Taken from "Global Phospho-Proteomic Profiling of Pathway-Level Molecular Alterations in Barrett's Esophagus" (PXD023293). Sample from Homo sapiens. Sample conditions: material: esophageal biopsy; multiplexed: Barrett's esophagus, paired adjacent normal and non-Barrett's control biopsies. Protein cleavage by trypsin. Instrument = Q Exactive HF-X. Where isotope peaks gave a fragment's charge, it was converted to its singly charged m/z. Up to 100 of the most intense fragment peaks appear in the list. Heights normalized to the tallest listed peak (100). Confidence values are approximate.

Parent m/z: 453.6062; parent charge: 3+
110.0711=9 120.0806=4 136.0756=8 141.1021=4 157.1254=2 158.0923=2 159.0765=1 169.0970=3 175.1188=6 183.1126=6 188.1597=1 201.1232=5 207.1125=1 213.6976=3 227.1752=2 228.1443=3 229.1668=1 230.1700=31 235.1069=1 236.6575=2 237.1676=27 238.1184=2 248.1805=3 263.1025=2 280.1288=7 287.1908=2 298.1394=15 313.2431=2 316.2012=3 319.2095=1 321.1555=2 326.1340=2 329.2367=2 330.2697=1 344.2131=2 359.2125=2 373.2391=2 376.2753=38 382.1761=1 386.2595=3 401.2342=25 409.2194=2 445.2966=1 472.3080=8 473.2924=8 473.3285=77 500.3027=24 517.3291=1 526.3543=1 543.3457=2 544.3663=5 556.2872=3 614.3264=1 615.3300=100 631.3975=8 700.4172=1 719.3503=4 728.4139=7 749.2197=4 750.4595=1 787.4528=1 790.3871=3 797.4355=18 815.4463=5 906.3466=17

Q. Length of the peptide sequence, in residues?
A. It has 9 residues.

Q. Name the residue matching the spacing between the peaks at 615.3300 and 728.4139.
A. Observed difference: 113.0839. Matching residue: leucine or isoleucine (L/I). Residue mass: 113.0841.

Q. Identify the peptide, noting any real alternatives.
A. (tmt)-GNVDISAPK(tmt), probability 0.99

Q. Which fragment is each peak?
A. internal-AP-CO at 141.1021 | internal-SA at 159.0765 | internal-AP at 169.0970 | internal-IS-H2O at 183.1126 | internal-IS at 201.1232 | cleaved tag at 230.1700 | y2(2+) at 237.1676 | b1 at 287.1908 | y4(2+) at 316.2012 | a2 at 373.2391 | y1 at 376.2753 | b2 at 401.2342 | a3 at 472.3080 | y2 at 473.3285 | b3 at 500.3027 | y3-H2O at 526.3543 | y3 at 544.3663 | b4 at 615.3300 | y4 at 631.3975 | a5 at 700.4172 | b5 at 728.4139 | a6 at 787.4528 | b6-H2O at 797.4355 | b6 at 815.4463

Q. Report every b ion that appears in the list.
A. b1, b2, b3, b4, b5 and b6.

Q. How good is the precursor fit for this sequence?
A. Using the theoretical m/z of 453.6063, one obtains an error of -0.2 ppm.

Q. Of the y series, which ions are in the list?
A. y1, y2, y3 and y4.